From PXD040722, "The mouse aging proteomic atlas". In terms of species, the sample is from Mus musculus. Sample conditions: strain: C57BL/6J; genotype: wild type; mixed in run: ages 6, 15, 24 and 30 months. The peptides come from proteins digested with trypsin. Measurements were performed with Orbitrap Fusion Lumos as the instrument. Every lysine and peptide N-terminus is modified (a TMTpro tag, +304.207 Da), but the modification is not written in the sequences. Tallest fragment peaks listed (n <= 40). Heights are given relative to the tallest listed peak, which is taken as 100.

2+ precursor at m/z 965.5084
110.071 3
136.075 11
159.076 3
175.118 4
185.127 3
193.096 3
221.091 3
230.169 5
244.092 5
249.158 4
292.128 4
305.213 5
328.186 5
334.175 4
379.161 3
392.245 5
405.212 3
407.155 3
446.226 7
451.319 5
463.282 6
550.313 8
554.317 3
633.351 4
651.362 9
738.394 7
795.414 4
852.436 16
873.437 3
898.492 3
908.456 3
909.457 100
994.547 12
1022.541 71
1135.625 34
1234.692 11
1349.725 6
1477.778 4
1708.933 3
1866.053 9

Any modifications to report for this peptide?
No modifications to list.

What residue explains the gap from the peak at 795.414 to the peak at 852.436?
The difference is 57.022, which corresponds to glycine (G), residue mass 57.021.

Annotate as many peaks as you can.
392.245 = b1 +S | 463.282 = b2 +A | 550.313 = b3 +S | 651.362 = b4 +T | 738.394 = b5 +S | 795.414 = b6 +G | 852.436 = b7 +G | 909.457 = b8 +G | 1022.541 = b9 +I | 1135.625 = b10 +L | 1234.692 = b11 +V | 1349.725 = b12 +D | 1477.778 = b14 +AG | 159.076 = y2-H2O | 633.351 = b4-H2O | 994.547 = a9 | 185.127 = internal-LA | 193.096 = internal-GY-CO | 221.091 = internal-GY | 244.092 = internal-DAG | 292.128 = internal-AGY | 328.186 = internal-LVD | 334.175 = internal-GYL | 405.212 = internal-AGYL | 407.155 = internal-DAGY | 136.075 = Imm-Y | 305.213 = tag ion

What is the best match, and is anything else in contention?
SASTSGGGILVDAGYLAS - secure, 99%

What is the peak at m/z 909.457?
Peak m/z 909.457 -> b8: the first 8 residues (SASTSGGG), charge 1+.

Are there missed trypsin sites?
Zero.

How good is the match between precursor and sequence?
Computed m/z 965.5081, giving +0.3 ppm error.